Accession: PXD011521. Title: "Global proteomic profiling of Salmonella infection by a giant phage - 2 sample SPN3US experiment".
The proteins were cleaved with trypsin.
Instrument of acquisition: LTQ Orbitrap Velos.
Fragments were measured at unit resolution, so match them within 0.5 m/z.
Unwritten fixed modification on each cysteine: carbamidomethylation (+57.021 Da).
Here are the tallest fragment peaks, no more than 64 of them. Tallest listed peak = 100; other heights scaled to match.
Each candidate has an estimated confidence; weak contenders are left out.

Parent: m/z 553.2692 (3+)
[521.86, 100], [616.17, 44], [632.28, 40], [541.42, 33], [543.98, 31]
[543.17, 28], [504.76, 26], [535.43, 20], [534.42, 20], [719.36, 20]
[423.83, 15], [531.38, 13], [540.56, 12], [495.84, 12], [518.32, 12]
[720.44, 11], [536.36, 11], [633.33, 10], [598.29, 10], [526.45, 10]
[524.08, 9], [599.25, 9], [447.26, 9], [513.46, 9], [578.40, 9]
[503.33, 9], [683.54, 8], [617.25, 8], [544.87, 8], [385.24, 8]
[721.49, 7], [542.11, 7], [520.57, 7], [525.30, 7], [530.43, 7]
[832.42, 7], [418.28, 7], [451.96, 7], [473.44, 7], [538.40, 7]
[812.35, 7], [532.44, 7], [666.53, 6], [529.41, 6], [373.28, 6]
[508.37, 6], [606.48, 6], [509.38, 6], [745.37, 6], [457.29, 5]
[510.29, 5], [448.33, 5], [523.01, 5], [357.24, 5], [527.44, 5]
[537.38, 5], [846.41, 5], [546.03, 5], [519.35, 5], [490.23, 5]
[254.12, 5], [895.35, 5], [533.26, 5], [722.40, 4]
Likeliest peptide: GDTNDLPVTINADNAK
Confidence: 0.99
Mods: none
Intensity explained: 42%
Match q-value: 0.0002
Observed mass: 1656.786 Da
Ion assignments: 521.86 is y10++; 616.17 is b6; 632.28 is y6; 504.76 is b10-H2O++; 423.83 is y8++; 518.32 is y5; 633.33 is y6 13C; 598.29 is b6-H2O; 447.26 is y4; 578.40 is y11++; 503.33 is b5; 617.25 is b6 13C; 473.44 is y9++; 812.35 is b8; 745.37 is y7; 846.41 is y8; 519.35 is y5 13C